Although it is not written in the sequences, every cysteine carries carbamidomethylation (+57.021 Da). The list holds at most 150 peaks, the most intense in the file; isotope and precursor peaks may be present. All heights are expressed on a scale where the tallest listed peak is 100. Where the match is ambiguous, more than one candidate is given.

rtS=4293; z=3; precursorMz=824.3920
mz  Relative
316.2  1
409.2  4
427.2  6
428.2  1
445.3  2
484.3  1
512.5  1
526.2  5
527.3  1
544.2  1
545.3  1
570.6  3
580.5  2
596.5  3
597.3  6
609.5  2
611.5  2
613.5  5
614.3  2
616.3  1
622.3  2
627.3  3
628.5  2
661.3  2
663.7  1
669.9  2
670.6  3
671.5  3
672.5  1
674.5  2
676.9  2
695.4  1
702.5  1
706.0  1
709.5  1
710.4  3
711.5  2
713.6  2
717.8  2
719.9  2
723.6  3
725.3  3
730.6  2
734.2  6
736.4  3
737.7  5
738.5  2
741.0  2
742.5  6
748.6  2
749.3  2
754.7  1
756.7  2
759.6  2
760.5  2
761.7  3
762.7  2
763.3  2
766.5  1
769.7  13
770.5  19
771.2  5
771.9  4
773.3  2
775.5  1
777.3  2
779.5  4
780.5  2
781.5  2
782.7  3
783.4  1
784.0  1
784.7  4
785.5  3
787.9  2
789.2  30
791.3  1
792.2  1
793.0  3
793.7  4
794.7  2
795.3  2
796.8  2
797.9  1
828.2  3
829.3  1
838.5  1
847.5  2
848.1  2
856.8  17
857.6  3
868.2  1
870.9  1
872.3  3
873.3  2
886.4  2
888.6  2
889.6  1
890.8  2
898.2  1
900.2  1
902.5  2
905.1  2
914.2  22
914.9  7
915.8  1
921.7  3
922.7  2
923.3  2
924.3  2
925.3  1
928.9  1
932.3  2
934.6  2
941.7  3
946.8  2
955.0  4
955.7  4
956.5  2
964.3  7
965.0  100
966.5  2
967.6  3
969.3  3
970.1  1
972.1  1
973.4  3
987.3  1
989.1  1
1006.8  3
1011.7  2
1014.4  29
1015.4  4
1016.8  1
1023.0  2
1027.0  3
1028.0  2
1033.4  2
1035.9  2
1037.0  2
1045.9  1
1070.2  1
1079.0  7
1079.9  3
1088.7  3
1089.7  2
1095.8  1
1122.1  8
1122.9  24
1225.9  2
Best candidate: EVSEVTDSSAQIHWCAPNSVVR
Estimated confidence: very strong, 99%
PTMs: only the fixed ones
Intensity explained: 15%
Protein match: Leucine rich repeat neuronal 4 (LRRN4, A0A8V0Z6Z2)
Precursor neutral mass: 2470.154 Da
Identified fragments:
1014.4  y18^2+
914.2  y16^2+
856.8  y15^2+ or b15-H2O^2+
769.7  y13^2+
1122.1  y20^2+
902.5  y8

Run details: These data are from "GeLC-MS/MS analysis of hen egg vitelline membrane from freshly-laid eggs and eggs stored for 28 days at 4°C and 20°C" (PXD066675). The biological material was derived from Gallus gallus. Conditions of this sample: strain: Lohmann Tradition laying hens; material: egg vitelline membrane; time: 28 days storage; treatment: storage at 4 °C. Protease: trypsin. Instrument of acquisition: LTQ Orbitrap Velos. Low-resolution MS/MS; allow 0.5 m/z on fragment masses.